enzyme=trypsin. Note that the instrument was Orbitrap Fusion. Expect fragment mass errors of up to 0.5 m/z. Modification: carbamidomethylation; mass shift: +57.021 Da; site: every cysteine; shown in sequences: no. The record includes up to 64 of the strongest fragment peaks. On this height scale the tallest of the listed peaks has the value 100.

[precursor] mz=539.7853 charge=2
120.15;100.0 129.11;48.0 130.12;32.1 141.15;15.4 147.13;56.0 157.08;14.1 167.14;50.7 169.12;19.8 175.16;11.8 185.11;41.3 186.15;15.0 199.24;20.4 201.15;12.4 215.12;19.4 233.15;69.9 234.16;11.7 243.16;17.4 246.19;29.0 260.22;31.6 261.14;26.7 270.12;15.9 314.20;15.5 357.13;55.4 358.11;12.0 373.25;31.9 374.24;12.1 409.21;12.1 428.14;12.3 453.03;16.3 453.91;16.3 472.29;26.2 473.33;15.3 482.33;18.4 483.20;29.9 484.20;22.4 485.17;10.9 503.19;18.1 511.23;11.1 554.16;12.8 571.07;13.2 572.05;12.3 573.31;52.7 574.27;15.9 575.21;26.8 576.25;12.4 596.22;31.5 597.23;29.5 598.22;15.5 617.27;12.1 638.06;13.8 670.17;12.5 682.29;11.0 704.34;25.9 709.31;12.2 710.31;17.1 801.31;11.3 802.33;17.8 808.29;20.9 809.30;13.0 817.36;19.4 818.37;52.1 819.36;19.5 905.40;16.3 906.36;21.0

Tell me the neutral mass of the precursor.
Evaluating 2 × (m/z − 1.00728) gives 1077.556 Da.

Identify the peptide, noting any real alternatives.
EMNMTVLLK
Est. probability: 99%
Other contenders: nothing close

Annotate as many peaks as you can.
- 147.13: y1
- 260.22: y2
- 373.25: y3
- 472.29: y4
- 573.31: y5
- 704.34: y6
- 818.37: y7
- 129.11: y1-H2O
- 357.13: b3-H2O
- 802.33: b7-NH3
- 233.15: a2
- 243.16: b2-H2O or y2-NH3
- 574.27: y5 iso1